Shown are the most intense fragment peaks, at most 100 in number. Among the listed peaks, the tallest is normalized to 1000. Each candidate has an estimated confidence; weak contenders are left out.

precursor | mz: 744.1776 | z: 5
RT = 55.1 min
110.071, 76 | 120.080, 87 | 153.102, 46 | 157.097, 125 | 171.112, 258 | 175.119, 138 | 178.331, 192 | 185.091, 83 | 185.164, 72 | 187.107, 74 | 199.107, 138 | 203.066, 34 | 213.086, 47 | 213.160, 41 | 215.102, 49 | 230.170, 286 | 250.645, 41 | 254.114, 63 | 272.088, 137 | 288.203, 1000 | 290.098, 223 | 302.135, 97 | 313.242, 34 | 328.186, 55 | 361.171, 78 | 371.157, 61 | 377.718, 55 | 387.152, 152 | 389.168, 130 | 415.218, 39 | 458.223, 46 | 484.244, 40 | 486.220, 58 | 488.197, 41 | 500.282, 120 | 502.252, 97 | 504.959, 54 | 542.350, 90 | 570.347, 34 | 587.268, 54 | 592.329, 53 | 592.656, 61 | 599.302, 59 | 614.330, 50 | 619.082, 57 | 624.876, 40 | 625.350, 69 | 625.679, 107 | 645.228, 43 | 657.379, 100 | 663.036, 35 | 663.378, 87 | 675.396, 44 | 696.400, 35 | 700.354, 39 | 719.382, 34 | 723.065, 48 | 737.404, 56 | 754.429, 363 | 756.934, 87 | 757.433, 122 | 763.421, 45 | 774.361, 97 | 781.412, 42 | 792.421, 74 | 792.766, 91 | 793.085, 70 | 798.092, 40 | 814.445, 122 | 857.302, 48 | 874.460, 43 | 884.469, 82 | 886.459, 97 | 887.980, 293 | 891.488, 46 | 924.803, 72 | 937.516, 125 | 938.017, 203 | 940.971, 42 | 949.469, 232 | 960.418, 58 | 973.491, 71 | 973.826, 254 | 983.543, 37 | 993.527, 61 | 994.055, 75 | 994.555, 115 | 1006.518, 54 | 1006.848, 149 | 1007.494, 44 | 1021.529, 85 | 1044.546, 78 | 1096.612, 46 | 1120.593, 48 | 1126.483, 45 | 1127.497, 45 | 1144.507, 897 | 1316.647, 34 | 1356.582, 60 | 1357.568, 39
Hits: {"TPSSDVLVFDYTK[TMT6plex]HPSK[TMT6plex]PDPSGEC[Carbamidomethyl]NPDLR": "firm"}
Formula: C157[13C]8H256N40[15N]2O53S; Calculated monoisotopic mass: 3715.8558 Da; Share of listed intensity explained: 58%; Backbone bonds with an ion: 15 of 28; From protein: Histone-binding protein RBBP4 (RBBP4, Q09028); Position in protein: 144-172; Organism: Homo sapiens; Precursor neutral mass: 3715.852 Da
Fragment matches: imm H 110.071; imm F 120.080; a2 171.112; y1 175.119; b2 199.107; whole tag 230.170; y4++ 250.645; internal-SSD-H2O 272.088; y2 288.203; internal-SSD 290.098; internal-SDV 302.135; internal-DVL 328.186; internal-PSGE 371.157; internal-PSSD 387.152; internal-SSDV 389.168; internal-SDVL 415.218; internal-PSSDV 486.220; b5 488.197; y4 500.282; internal-PSK[TMT6plex] 542.350; internal-K[TMT6plex]PD 570.347; b6 587.268; internal-PSSDVL 599.302; y5 614.330; internal-PSGEC[Carbamidomethyl]N 645.228; internal-SK[TMT6plex]PD 657.379; b7 700.354; internal-DYTK[TMT6plex] 737.404; internal-PSK[TMT6plex]PD 754.429; y6 774.361; b8-H2O 781.412; y17+++ 798.092; y15-NH3++ 940.971; y15++ 949.469; y8 960.418; y21+++ 973.491; b16-H2O++ 993.527; y22+++ 1006.518; y22+++ isotope 1006.848; y10-H2O 1126.483; y10-NH3 1127.497; y10 1144.507; y12 1356.582

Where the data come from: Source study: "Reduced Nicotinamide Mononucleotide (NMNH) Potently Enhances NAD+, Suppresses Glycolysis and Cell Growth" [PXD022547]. The sample originates from Homo sapiens. Conditions of this sample: material: cultured cells. Protein digestion was performed with trypsin. Peptides were fragmented with HCD and the spectra were recorded on Orbitrap Fusion Lumos.